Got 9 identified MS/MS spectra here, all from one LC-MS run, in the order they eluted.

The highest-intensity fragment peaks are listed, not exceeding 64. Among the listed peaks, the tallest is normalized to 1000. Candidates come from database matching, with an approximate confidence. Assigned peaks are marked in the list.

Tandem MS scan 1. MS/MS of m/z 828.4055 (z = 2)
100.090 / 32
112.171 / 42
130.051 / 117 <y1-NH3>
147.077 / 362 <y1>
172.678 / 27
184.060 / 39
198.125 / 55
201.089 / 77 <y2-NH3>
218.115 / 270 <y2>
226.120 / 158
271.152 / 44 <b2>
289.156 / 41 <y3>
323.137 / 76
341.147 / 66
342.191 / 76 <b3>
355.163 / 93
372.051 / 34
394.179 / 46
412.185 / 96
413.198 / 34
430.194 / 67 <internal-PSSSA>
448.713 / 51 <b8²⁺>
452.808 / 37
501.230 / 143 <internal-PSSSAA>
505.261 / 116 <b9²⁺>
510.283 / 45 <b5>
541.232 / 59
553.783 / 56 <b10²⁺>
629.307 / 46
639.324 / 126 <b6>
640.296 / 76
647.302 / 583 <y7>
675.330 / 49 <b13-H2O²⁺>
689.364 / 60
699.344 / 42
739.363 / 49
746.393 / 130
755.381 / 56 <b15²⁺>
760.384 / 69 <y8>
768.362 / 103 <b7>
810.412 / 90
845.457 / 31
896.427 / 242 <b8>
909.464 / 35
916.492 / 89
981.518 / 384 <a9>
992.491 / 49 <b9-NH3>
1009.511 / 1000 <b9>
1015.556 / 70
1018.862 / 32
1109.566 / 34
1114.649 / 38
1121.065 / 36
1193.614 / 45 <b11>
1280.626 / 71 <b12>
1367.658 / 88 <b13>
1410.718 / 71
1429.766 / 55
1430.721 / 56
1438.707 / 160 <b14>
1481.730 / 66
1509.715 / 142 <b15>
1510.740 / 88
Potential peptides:
1. NRAPAEEQLPSSSAAQ, firm
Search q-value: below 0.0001
Taxon: Acididesulfobacillus acetoxydans
Order not fixed by the main ion series: N1-R2, P4-A5

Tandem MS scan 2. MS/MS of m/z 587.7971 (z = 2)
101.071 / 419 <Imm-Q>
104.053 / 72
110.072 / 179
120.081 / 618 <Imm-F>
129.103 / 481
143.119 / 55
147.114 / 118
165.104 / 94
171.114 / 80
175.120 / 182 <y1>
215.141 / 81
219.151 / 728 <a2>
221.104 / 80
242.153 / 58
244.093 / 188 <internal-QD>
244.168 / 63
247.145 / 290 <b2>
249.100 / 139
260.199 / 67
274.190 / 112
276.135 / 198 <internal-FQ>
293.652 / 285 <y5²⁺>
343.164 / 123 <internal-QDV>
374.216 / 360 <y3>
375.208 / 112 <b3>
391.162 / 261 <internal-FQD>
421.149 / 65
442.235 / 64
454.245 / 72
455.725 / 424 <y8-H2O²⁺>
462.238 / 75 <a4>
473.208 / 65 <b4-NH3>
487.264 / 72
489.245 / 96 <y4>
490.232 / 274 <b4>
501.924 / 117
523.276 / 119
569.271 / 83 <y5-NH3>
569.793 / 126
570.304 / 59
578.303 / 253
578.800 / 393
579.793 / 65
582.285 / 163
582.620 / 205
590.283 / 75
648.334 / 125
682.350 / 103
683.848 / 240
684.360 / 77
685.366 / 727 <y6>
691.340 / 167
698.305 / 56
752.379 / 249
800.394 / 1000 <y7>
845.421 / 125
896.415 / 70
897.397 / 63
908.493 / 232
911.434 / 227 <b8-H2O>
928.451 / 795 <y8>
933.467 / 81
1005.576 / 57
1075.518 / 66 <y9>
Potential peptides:
1. VFQDVPDQAR, firm
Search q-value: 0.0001
Taxon: Acididesulfobacillus acetoxydans
Order not fixed by the main ion series: Q8-A9

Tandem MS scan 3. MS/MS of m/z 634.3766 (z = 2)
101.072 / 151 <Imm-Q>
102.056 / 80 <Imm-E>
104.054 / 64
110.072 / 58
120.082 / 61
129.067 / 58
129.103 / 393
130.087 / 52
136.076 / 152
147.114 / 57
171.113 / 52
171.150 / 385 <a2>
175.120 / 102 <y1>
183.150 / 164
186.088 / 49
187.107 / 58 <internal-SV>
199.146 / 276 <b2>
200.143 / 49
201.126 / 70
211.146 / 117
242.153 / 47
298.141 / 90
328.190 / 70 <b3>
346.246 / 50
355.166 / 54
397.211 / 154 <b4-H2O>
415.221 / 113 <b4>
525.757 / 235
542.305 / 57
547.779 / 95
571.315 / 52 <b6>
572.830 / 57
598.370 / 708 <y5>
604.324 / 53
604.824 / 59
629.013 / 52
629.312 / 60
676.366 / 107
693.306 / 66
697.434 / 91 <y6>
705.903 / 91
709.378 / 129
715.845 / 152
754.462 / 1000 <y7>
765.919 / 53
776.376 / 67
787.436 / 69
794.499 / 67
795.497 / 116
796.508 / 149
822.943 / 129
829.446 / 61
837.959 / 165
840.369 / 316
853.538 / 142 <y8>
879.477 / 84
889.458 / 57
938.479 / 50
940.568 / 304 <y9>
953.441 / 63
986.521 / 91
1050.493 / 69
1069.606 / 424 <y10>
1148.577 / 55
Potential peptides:
1. VVESVGVPVQVR, firm
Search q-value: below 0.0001
Taxon: Acididesulfobacillus acetoxydans
Order not fixed by the main ion series: P8-V11

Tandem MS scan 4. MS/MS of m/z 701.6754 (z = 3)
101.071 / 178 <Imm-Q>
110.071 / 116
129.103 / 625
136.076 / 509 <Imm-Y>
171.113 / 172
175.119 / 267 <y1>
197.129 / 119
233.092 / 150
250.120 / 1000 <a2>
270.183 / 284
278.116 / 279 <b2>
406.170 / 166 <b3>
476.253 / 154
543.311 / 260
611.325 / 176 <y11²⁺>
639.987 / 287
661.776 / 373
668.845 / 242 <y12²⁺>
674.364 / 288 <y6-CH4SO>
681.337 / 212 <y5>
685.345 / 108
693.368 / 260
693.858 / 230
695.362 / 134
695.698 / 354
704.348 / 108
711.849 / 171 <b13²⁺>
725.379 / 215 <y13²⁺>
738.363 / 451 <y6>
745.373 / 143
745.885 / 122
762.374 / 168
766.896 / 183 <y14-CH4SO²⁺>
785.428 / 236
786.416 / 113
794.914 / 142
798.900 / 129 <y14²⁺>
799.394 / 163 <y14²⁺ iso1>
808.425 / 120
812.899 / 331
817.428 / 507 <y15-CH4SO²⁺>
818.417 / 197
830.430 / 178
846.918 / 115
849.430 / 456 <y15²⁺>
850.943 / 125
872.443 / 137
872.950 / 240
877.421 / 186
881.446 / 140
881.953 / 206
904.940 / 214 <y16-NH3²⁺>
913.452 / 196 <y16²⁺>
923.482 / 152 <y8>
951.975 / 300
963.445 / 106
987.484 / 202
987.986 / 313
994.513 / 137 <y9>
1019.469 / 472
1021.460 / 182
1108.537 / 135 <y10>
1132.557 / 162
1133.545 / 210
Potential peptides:
1. NYQTM(ox)LDLNAGKGPVYM(ox)R, firm
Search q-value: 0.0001
Taxon: Acididesulfobacillus acetoxydans
Order not fixed by the main ion series: N1-Y2, G11-K12, P14-M17

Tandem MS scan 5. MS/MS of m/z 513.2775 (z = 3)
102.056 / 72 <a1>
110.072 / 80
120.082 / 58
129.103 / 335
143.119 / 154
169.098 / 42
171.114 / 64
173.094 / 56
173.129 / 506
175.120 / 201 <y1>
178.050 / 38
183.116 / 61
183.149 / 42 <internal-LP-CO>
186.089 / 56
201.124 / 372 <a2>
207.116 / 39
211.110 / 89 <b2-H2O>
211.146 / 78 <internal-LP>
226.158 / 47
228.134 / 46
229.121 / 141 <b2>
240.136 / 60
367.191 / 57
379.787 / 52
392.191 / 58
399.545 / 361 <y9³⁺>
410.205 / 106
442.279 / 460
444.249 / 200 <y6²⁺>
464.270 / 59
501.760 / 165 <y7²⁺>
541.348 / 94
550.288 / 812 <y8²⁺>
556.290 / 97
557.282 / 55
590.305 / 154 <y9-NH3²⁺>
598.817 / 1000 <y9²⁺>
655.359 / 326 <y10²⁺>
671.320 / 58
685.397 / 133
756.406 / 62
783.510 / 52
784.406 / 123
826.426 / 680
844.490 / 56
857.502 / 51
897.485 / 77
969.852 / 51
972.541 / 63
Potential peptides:
1. EVLPPDELQWRR, firm
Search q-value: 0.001
Taxon: Acididesulfobacillus acetoxydans
Order not fixed by the main ion series: E1-V2, E7-R11

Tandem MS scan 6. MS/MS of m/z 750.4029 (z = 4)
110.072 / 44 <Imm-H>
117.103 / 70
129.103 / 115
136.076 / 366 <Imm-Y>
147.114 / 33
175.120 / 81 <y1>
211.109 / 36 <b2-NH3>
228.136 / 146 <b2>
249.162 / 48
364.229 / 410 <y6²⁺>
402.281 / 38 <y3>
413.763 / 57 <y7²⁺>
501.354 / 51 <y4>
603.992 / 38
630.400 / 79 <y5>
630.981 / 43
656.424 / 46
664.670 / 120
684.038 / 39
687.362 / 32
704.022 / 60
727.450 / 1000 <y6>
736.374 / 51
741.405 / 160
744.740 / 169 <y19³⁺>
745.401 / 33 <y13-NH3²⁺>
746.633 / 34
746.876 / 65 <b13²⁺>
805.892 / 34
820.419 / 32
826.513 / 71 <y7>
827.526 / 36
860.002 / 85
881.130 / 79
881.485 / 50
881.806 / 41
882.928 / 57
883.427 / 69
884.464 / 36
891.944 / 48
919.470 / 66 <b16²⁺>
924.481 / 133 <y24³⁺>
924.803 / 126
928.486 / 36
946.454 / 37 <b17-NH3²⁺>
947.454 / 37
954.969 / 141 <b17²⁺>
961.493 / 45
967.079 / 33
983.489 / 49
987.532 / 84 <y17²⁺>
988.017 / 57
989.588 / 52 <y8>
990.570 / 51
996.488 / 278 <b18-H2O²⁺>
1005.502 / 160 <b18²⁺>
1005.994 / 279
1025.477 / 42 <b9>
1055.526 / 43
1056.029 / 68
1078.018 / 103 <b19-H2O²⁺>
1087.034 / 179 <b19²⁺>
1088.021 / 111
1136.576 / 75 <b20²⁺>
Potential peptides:
1. VQMALSHEEPDRVPFTATYVPEVVKR, good
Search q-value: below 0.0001
Taxon: Acididesulfobacillus acetoxydans
Order not fixed by the main ion series: V1-Q2, M3-H7, P10-V13, P14-T16, V24-K25

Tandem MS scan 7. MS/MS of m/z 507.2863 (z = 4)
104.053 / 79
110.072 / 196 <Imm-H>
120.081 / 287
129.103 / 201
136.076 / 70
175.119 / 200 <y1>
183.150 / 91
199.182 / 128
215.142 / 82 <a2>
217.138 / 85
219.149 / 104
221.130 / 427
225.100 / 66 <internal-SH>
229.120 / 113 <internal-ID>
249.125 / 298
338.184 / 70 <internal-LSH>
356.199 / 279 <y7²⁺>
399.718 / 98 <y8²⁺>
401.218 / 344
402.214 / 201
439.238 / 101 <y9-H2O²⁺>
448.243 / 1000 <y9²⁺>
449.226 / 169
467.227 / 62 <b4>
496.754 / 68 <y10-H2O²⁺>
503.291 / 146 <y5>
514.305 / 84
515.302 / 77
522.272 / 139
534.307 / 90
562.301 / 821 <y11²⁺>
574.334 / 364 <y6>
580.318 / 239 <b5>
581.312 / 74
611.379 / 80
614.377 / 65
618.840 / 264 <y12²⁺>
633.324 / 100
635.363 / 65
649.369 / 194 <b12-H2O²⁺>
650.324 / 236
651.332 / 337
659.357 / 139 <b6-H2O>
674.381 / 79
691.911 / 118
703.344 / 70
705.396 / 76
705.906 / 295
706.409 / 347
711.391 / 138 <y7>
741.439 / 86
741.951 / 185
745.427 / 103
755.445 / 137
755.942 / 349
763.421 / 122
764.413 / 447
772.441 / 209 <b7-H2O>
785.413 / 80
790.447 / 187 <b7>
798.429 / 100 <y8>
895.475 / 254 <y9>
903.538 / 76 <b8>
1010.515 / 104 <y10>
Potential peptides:
1. ELSHLPILIDPSHATGVAR, firm
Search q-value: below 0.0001
Taxon: Acididesulfobacillus acetoxydans
Order not fixed by the main ion series: E1-H4, P6-I7, T15-A18

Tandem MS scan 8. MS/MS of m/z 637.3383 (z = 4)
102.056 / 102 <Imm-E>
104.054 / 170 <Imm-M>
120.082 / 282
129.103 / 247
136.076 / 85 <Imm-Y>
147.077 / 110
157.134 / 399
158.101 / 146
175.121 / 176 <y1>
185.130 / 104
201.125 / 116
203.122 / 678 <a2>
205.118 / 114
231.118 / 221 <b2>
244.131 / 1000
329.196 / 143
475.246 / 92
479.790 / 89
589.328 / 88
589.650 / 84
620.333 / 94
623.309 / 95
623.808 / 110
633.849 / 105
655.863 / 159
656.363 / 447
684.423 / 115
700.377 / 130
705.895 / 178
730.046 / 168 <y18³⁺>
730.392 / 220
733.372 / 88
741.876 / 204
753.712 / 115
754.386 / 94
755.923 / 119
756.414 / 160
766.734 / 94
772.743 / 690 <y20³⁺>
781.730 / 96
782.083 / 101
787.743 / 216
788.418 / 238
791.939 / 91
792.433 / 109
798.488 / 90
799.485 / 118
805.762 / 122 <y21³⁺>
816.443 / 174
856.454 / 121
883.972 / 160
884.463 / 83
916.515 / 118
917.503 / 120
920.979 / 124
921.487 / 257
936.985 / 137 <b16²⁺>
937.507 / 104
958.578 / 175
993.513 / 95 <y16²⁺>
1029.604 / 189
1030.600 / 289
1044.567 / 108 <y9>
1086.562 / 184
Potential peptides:
1. MVGATTLDEYRKHIEKDAALER, good
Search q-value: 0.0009
Taxon: Acididesulfobacillus acetoxydans
Order not fixed by the main ion series: G3-A4, L7-H13, I14-K16, D17-E21

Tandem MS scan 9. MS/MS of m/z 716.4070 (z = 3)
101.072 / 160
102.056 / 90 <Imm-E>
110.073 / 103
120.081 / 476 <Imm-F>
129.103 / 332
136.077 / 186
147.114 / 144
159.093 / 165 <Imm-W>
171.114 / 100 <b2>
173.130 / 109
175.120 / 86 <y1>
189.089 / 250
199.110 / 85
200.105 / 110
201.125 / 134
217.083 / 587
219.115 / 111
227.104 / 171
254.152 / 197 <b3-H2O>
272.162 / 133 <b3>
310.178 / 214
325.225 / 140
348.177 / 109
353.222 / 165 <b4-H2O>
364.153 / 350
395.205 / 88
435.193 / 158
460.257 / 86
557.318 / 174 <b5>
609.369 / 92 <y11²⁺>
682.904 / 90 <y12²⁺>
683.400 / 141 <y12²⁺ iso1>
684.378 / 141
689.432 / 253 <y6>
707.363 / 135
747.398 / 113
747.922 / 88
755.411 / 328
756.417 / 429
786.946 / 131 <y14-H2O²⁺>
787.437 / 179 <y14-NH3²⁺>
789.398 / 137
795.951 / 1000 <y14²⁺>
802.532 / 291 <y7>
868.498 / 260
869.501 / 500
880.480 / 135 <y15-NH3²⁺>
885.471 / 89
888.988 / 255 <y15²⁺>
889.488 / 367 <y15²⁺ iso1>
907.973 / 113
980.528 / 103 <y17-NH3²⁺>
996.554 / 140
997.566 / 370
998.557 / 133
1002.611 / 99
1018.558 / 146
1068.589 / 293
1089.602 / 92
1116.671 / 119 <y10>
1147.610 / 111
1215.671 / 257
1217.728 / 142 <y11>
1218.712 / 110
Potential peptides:
1. LGTVWPEFTNTVLATKLTR, firm
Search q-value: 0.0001
Taxon: Acididesulfobacillus acetoxydans
Order not fixed by the main ion series: L1-G2, P6-E7, N10-V12, A14-T18
Probably mixed in: SEFAQLAQFVYK [z=2] - 147.114 is y1; 217.083 is b2; 310.178 is y2; 364.153 is b3; 435.193 is b4; 684.378 is y5; 755.411 is y6; 868.498 is y7; 996.554 is y8

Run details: Species sampled: Acididesulfobacillus acetoxydans. Conditions of this sample: strain: DSM 29876; material: cells; medium: anoxic basal medium with glycerol and yeast extract; time: mid-exponential phase; treatment: sulfate as electron acceptor (20 mM sulfate). The protease here was trypsin. The fragmentation method was HCD, and the measurements were made on Orbitrap Exploris 480.